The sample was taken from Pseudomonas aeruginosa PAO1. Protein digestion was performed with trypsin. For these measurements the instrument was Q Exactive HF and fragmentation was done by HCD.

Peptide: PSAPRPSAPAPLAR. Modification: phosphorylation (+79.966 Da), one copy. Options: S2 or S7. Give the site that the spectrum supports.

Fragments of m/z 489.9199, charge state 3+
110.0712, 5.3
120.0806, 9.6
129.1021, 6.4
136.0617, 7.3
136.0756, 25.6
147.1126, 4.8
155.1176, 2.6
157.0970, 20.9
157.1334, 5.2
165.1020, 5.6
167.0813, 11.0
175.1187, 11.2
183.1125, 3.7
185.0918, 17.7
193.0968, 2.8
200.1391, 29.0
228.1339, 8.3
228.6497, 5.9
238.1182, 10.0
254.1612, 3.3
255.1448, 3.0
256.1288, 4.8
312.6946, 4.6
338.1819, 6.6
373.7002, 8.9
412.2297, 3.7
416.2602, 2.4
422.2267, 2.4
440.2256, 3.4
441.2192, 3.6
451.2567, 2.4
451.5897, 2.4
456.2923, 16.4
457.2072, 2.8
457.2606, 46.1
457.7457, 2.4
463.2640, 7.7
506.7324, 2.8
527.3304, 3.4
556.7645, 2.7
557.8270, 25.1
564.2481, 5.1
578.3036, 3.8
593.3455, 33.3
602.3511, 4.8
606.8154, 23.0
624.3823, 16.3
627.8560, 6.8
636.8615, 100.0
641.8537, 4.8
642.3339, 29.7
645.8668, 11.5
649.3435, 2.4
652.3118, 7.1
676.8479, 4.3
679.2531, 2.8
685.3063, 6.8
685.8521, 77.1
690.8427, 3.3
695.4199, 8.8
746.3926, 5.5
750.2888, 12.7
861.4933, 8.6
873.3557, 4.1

The site is S7, and the peptide is written PSAPRPS[Phospho]APAPLAR. Placement on S7 fits b2 at 185.0918, y11^2 at 606.8154 and y12^2 at 642.3339; placement on S2 does not.

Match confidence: confident, 99%
Peaks accounted for: 175.1187 (y1) | 456.2923 (y4) | 228.6497 (y4^2) | 527.3304 (y5) | 624.3823 (y6) | 312.6946 (y6^2) | 695.4199 (y7) | 606.8154 (y11^2) | 642.3339 (y12^2) | 685.8521 (y13^2) | 185.0918 (b2) | 256.1288 (b3) | 255.1448 (b5^2) | 506.7324 (b10^2) | 861.4933 (y9-H3PO4) | 557.8270 (y11-H3PO4^2) | 593.3455 (y12-H3PO4^2) | 636.8615 (y13-H3PO4^2) | 676.8479 (y13-H2O^2) | 167.0813 (b2-H2O) | 238.1182 (b3-H2O) | 338.1819 (b7-H3PO4^2) | 746.3926 (b8-H3PO4) | 373.7002 (b8-H3PO4^2) | 422.2267 (b9-H3PO4^2) | 457.7457 (b10-H3PO4^2) | 157.0970 (a2) | 228.1339 (a3) | 457.2606 (p-H3PO4^3) | 254.1612 (internal PR) | 412.2297 (internal SAPR)